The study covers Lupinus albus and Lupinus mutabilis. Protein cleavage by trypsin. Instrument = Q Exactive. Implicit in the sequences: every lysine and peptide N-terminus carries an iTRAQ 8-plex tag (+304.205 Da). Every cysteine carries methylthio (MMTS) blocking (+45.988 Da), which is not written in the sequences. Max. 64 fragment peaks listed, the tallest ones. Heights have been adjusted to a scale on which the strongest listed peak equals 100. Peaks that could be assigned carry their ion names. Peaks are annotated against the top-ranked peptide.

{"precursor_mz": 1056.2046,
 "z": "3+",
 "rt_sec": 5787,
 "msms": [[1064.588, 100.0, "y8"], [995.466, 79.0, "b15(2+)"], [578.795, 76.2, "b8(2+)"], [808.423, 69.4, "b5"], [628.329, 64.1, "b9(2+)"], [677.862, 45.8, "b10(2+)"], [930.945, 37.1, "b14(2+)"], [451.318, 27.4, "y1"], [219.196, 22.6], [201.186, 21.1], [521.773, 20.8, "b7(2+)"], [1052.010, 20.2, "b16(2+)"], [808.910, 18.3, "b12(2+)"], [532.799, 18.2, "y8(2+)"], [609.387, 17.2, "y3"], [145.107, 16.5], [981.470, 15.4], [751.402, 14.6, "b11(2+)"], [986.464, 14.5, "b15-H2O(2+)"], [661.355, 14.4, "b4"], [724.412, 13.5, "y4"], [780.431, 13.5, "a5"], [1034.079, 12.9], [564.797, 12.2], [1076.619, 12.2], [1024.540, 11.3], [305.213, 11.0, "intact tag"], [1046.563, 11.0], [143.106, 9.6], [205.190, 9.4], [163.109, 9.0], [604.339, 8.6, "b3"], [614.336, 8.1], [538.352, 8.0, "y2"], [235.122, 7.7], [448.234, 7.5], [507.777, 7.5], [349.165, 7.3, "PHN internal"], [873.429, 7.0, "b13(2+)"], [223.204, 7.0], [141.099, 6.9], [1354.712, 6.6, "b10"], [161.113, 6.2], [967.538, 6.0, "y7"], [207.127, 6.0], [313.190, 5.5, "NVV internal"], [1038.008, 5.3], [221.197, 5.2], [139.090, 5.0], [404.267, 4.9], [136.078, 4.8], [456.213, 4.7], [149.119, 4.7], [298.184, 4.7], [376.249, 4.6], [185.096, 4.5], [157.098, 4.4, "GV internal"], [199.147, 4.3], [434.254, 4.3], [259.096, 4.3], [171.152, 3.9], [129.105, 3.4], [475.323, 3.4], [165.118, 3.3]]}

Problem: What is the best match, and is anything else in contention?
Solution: NNAGFPHNVVFDEDEIPSGVDASK
Confidence in the match: secure
Other contenders: n/a